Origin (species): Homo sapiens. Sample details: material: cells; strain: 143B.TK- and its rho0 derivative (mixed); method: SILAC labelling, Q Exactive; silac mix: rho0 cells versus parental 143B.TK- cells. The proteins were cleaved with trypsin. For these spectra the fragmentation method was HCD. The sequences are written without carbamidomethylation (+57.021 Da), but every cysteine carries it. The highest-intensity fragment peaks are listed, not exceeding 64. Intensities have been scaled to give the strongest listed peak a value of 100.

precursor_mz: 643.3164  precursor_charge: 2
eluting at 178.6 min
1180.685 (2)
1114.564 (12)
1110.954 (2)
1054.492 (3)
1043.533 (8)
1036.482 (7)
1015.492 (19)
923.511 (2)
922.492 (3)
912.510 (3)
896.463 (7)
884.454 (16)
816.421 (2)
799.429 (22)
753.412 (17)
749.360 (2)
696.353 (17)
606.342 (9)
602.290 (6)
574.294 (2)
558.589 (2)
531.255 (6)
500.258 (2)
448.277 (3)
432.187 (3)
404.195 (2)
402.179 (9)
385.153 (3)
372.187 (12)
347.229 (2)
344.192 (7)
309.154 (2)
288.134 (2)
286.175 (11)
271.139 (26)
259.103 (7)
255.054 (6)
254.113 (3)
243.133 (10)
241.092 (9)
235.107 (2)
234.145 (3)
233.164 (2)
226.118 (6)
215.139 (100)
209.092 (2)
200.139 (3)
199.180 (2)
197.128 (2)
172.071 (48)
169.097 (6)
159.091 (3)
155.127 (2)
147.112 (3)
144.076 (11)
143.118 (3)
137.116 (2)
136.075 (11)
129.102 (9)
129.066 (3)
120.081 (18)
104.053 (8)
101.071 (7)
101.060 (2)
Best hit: [Carbamyl]-QVMMFSATLSK
Assignment confidence: 0.99
Mods: carbamylation on the N-terminus | Chemical formula: C55H92N14O17S2 | Monoisotopic mass: 1284.6206 Da | Matched intensity: 43% | Cleavages seen: 9 of 10 | Protein match: Spliceosome RNA helicase DDX39B (DDX39B, Q13838) | Residues: 223-233 | Residues the ladder does not order: S6-A7
Fragment ions:
m/z 101.071: immonium Q
m/z 104.053: immonium M
m/z 120.081: immonium F
m/z 129.102: y1-H2O
m/z 144.076: a1
m/z 147.112: y1
m/z 172.071: b1
m/z 234.145: y2
m/z 254.113: b2-NH3
m/z 271.139: b2
m/z 286.175: int. ATL
m/z 347.229: y3
m/z 385.153: b3-NH3
m/z 402.179: b3
m/z 448.277: y4
m/z 606.342: y6
m/z 753.412: y7
m/z 884.454: y8
m/z 1015.492: y9
m/z 1114.564: y10